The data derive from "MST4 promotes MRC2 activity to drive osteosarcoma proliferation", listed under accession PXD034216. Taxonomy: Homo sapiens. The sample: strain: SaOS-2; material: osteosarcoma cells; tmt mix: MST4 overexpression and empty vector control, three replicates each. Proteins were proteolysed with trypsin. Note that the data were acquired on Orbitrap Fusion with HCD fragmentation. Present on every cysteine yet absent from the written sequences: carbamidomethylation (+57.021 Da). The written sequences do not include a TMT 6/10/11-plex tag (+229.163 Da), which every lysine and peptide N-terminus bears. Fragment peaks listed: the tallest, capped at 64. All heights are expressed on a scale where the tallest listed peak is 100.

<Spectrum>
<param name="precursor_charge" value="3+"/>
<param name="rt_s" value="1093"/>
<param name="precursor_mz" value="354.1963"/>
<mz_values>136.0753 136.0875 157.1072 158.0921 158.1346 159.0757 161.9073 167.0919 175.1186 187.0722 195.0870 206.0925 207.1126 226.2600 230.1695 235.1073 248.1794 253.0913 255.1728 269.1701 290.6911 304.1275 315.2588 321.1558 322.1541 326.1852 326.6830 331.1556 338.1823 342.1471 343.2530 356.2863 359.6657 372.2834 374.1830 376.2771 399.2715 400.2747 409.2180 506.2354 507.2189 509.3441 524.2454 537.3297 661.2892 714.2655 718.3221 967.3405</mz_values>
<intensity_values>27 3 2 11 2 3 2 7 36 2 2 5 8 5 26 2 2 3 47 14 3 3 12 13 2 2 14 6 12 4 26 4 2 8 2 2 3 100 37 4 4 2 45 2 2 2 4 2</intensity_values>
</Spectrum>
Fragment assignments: immonium Y 136.08, y_1-H2O 157.11, y_1-NH3 158.09, int(DA-CO) 159.08, int(GH-CO) 167.09, y_1 175.12, int(DA) 187.07, int(GH) 195.09, int(AY-CO) 207.11, whole tag 230.17, int(AY) 235.11, int(HD) 253.09, b_3^2 269.17, a_1 315.26, y_2-NH3 321.16, b_4^2 326.68, y_5^2 331.16, y_2 338.18, b_1 343.25, y_6^2 359.67, a_2 372.28, b_2 400.27, y_3 409.22, y_4-H2O 506.24, y_4-NH3 507.22, y_4 524.25, b_3 537.33, y_6 718.32
Proposed peptides:
1. LGHDAYR (prob. 99%)
PTMs: only the fixed ones
Precursor mass error: +0.6 ppm
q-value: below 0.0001
Organism: Homo sapiens
Precursor neutral mass: 1059.567 Da
Residues whose order the peaks leave open: none